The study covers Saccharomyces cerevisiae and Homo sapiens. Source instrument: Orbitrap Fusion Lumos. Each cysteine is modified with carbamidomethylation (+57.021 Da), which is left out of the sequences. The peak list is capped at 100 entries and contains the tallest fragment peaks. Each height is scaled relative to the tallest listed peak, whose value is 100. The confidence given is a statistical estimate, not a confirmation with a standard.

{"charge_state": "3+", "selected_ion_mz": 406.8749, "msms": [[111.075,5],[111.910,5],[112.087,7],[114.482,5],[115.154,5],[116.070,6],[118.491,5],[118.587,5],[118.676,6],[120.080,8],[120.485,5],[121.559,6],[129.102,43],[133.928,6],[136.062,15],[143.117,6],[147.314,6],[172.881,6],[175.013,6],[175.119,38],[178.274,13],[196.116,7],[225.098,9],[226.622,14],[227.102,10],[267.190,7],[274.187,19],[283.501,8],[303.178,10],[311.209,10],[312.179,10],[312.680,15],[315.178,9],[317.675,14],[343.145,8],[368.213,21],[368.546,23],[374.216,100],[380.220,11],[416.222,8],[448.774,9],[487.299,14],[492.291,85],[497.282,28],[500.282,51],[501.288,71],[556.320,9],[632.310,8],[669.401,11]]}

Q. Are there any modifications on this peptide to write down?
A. Yes. To report: phosphorylation on S6.

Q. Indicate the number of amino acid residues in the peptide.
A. A total of 10 residues.

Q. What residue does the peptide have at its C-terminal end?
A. Residue: arginine (R).

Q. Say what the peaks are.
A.
175.119 → y(1)
303.178 → y(2)
374.216 → y(3)
487.299 → y(4)
225.098 → b(2)
226.622 → b(4)++
556.320 → y(5)-H3PO4
669.401 → y(6)-H3PO4
448.774 → y(8)-H3PO4++
492.291 → y(9)-H3PO4++
317.675 → b(6)-H3PO4++
315.178 → int SAR
112.087 → Imm-R-NH3

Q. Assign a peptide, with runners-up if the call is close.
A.
- HSARLS(+79.97)IAQR [98%]

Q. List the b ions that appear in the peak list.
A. b2 and b4.